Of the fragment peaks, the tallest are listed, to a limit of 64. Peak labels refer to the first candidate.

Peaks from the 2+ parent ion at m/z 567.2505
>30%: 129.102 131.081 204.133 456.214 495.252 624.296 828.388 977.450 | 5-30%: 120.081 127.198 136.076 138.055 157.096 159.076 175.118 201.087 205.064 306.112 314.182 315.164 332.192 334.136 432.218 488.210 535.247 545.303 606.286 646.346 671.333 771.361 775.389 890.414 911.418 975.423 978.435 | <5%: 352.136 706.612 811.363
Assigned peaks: y2 204.133, y3 332.192, y4 495.252, y5 624.296, y6 771.361, y7 828.388, y8 975.423, y8 2+ 488.210, b2 159.076, b3 306.112, y1-H2O 129.102, y3-H2O 314.182, y3-NH3 315.164, y5-H2O 606.286, y7-NH3 811.363, y8-CH4SO 911.418, y8-CH4SO 2+ 456.214, a2 131.081, prec-CH4SO 2+ 535.247, int. M[Oxidation]G 205.064, int. GFE 334.136, immonium F 120.081, immonium Y 136.076
First choice: SAM[Oxidation]GFEYQGK
Probability correct: 0.99
Not ruled out: nothing close
Calculated monoisotopic mass: 1132.4859 Da
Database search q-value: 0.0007
Probable second peptide in the scan: GVSDETLQER (2+, m/z 567.28): b2 157.096, y1 175.118, y3 432.218, y4 545.303, y5 646.346, y6 775.389, y7 890.414, y8 977.450

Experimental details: Digestion of the proteins employed trypsin. The fragments were produced by HCD.